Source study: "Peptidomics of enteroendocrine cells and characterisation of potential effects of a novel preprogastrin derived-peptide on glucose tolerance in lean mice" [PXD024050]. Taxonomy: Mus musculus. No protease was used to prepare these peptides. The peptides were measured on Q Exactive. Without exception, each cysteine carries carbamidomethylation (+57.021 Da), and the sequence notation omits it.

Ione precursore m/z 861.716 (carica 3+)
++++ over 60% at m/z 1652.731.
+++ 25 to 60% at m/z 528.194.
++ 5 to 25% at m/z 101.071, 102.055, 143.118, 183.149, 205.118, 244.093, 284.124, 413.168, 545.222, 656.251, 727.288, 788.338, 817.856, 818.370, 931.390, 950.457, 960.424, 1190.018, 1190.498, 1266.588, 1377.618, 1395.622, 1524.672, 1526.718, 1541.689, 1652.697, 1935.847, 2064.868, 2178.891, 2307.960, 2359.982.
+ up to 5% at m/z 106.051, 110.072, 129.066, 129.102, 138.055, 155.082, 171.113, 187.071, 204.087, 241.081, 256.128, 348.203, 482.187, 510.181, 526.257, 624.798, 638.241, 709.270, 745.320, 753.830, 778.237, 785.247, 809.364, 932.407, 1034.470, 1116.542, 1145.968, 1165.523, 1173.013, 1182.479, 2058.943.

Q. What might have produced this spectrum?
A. PIHKTDEETNTEEQPGEEDQAVS, probability 0.98

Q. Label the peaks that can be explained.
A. 101.071 = Q immonium | 102.055 = E immonium | 106.051 = y1 | 110.072 = H immonium | 143.118 = int(AV-CO) | 155.082 = int(PG) | 171.113 = int(AV) | 183.149 = a2 | 187.071 = int(GE) | 205.118 = y2 | 244.093 = int(DQ) | 284.124 = int(PGE) | 348.203 = b3 | 526.257 = b9^2 | 528.194 = int(PGEED) | 624.798 = b11-H2O^2 | 656.251 = int(PGEEDQ) | 753.830 = b13-H2O^2 | 817.856 = b14-H2O^2 | 818.370 = b14-NH3^2 | 931.390 = y9 | 950.457 = b8 | 1034.470 = b9-NH3 | 1145.968 = b20-NH3^2 | 1165.523 = b10 | 1190.018 = b21^2 | 1266.588 = b11 | 1377.618 = b12-H2O | 1395.622 = b12 | 1524.672 = b13 | 1652.731 = b14 | 1935.847 = b17 | 2064.868 = b18 | 2307.960 = b20

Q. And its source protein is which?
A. Alpha-defensin 5 (Defa5, P28312), residues 21 to 43; it is shared, with other genes numbering 3.

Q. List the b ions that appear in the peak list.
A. b3, b8, b9, b10, b11, b12, b13, b14, b17, b18, b20 and b21.

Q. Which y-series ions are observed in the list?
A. y1, y2 and y9.

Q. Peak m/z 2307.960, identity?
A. It is b20 at m/z 2307.960: the first 20 residues (PIHKTDEETNTEEQPGEEDQ), charge 1+.